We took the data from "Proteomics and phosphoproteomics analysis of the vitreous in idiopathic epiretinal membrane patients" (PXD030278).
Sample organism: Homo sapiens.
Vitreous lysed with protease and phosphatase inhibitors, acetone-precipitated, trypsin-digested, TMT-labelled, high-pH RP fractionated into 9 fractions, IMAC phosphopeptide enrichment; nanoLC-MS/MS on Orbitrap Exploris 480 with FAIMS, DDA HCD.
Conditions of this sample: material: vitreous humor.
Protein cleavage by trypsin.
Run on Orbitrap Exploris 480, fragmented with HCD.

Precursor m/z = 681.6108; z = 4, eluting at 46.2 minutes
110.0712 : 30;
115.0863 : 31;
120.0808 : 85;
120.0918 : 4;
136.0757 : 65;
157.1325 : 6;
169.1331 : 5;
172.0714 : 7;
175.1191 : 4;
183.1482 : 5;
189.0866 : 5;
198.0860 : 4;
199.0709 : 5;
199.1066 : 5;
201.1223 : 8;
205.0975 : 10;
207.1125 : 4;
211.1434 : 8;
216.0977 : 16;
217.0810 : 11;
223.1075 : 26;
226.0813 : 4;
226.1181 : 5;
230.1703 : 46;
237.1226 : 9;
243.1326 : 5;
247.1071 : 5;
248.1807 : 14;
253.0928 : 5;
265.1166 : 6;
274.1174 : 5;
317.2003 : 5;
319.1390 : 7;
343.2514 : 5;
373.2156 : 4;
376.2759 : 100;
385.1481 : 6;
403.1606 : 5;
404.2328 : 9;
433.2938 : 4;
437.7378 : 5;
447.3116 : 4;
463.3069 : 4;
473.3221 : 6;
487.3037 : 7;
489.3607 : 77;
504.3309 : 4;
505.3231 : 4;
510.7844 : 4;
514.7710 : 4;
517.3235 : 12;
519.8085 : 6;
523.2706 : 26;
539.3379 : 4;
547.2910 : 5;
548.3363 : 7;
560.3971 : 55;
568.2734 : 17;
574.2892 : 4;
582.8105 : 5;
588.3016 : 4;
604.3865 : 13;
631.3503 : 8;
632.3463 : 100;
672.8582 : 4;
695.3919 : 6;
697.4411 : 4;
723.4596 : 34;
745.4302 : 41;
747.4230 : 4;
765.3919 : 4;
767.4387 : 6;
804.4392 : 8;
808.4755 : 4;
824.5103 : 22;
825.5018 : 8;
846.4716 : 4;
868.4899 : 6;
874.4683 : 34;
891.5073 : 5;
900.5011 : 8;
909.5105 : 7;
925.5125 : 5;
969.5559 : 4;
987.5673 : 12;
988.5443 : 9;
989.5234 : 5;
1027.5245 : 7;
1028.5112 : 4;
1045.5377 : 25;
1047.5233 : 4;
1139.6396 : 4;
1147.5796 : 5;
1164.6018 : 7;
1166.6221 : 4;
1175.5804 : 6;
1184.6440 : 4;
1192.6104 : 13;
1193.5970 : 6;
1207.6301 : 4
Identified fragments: y1 +K[+229.1629] 376.2759, y2 +L 489.3607, y3 +A 560.3971, y4 +Y 723.4596, y5 +T 824.5103, y6 +Y 987.5673, b1 +[+229.1629]-S 317.2003, b2 +S 404.2328, b3 +I 517.3235, b4 +D 632.3463, b5 +I 745.4302, b6 +E 874.4683, b8 +NG 1045.5377, b9 +F 1192.6104, y6-H2O 969.5559, y8-H2O 1184.6440, b8-H2O 1027.5245, b8-NH3 1028.5112, b9-NH3 1175.5804, NG internal 172.0714, SE-CO internal 189.0866, SQ-H2O internal 198.0860, SE-H2O internal 199.0709, SI internal 201.1223, GF internal 205.0975, SQ internal 216.0977, SE internal 217.0810, YT-CO internal 237.1226, IE internal 243.1326, YT-H2O internal 247.1071, YT internal 265.1166, NGF internal 319.1390, F immonium 120.0808, Y immonium 136.0757, whole tag 230.1703
Plausible peptides:
- [+229.1629]-SSIDIENGFISESQYTYALK[+229.1629] | very high, 99%
Molecular formula: C117[13C]8H193N25[15N]2O40
Calculated mass: 2722.4107 Da
Error: +1.2 ppm
Share of listed intensity explained: 65%
Bonds covered: 14 of 19
Observed mass: 2722.414 Da
Order not shown by the fragments: N7-G8, I10-Q14